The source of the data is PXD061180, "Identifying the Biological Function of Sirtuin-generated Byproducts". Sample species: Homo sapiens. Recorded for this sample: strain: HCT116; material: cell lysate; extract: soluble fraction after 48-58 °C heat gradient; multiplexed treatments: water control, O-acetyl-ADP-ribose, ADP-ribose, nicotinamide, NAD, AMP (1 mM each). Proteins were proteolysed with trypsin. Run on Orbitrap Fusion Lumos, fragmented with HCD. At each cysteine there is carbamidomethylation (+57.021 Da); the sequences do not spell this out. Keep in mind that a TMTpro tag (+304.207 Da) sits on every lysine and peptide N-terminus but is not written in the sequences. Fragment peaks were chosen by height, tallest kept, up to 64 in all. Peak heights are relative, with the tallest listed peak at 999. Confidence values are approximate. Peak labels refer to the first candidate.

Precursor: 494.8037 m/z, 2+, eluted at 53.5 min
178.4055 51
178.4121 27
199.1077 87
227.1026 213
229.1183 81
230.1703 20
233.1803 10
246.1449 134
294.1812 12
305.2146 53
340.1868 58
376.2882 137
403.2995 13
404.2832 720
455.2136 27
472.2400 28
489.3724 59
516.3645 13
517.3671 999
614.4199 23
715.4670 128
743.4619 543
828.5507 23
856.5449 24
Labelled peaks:
246.1449  y3+
472.2400  y5+
517.3671  b2+
614.4199  b3+
743.4619  b4+
489.3724  a2+
715.4670  a4+
199.1077  int(PE-CO)
227.1026  int(PE)
305.2146  intact tag
Peptide: LVPEAVG, probability 0.65; or another sequence or form, probability 0.35